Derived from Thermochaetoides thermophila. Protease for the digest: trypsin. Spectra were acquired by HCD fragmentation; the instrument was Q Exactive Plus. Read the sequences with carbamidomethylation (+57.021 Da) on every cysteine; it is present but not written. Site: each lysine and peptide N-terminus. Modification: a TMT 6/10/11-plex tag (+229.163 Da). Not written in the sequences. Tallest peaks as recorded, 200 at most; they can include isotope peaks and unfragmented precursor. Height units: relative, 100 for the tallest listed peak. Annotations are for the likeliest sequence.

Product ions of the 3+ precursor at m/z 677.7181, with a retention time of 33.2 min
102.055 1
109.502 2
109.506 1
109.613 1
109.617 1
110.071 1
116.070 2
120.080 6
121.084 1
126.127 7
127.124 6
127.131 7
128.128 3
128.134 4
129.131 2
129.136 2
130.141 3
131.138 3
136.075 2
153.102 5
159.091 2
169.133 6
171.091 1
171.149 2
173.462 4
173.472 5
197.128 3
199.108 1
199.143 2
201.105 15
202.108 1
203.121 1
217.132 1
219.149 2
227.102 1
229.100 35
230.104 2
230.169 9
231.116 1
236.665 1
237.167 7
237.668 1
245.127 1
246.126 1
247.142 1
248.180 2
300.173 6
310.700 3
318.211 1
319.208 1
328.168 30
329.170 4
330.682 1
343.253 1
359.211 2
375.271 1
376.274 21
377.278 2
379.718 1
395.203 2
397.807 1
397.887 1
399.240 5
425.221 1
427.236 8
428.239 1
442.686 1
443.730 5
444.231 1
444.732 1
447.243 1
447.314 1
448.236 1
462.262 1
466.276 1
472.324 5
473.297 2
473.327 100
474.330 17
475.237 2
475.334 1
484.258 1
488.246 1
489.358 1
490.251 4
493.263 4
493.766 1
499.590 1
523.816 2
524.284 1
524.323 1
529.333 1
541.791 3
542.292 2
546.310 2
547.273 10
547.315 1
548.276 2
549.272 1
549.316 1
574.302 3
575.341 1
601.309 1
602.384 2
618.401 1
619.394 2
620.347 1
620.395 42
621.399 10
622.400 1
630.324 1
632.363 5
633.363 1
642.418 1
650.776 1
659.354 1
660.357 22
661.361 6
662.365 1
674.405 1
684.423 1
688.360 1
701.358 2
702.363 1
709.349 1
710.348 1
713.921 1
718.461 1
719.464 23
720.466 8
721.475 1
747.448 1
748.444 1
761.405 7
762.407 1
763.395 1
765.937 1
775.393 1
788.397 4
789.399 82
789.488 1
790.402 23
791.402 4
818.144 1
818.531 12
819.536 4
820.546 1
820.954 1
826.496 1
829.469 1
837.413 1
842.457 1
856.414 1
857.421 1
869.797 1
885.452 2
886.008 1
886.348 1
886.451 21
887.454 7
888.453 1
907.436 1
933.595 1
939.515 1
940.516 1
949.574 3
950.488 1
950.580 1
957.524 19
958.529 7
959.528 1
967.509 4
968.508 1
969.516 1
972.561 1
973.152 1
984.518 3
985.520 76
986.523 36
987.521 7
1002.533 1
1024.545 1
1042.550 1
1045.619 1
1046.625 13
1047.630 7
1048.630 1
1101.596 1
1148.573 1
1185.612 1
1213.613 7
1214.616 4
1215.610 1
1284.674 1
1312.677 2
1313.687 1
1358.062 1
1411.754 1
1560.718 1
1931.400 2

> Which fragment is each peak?
E immonium (102.06), F immonium (120.08), F immonium 13C (121.08), reporter (126.13), reporter (127.12), reporter (127.13), reporter (128.13), reporter (128.13), reporter (129.13), reporter (129.14), reporter (130.14), reporter (131.14), internal PV-CO (169.13), internal VV-CO (171.15), internal PV (197.13), internal EP-CO (199.11), internal VV (199.14), internal PM-CO (201.11), internal PM-CO 13C (202.11), internal MV-CO (203.12), internal FP-CO (217.13), internal VF-CO (219.15), internal EP (227.10), internal PM (229.10), internal PM 13C (230.10), tag ion (230.17), internal MV (231.12), y2^2 (237.17), y2^2 13C (237.67), internal FP (245.13), internal VF (247.14), y3^2 (310.70), internal VPM (328.17), internal VPM 13C (329.17), b1 (359.21), y1 (376.27), y1 13C (377.28), internal PVPM (425.22), internal VPMV (427.24), internal VPMV 13C (428.24), a2 (462.26), y2 (473.33), y2 13C (474.33), y2 13C2 (475.33), b2 (490.25), y7^2 (523.82), internal PVPMV (524.28), b3 (547.27), b3 13C (548.28), internal PMVVF (574.30), y3-H2O (602.38), y3 (620.40), y3 13C (621.40), y3 13C2 (622.40), a4 (632.36), a4 13C (633.36), b4 (660.36), b4 13C (661.36), b4 13C2 (662.37), y4 (719.46), y4 13C (720.47), y4 13C2 (721.48), a5 (761.41), a5 13C (762.41), b5 (789.40), b5 13C (790.40), b5 13C2 (791.40), y5 (818.53), y5 13C (819.54), y5 13C2 (820.55), b6 (886.45), b6 13C (887.45), b6 13C2 (888.45), y6 (949.57), y6 13C (950.58), a7 (957.52), a7 13C (958.53), a7 13C2 (959.53), b7-H2O (967.51), b7-H2O 13C (968.51), b7-H2O 13C2 (969.52), b7 (985.52), b7 13C (986.52), b7 13C2 (987.52), y7 (1046.63), y7 13C (1047.63), y7 13C2 (1048.63), a9 (1185.61), b9 (1213.61), b9 13C (1214.62), b9 13C2 (1215.61), b10 (1312.68), b10 13C (1313.69), b11 (1411.75)

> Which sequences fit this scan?
EMGLEPVPMVVFPK - very high

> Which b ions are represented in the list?
b1, b2, b3, b4, b5, b6, b7, b9, b10 and b11.

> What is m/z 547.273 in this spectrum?
The peak at m/z 547.273 is assigned to b3, which represents the first 3 residues (EMG), charge 1+.

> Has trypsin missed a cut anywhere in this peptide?
The peptide contains none.

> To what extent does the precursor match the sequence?
The mass error is -1.3 ppm, as the calculated m/z is 677.7190.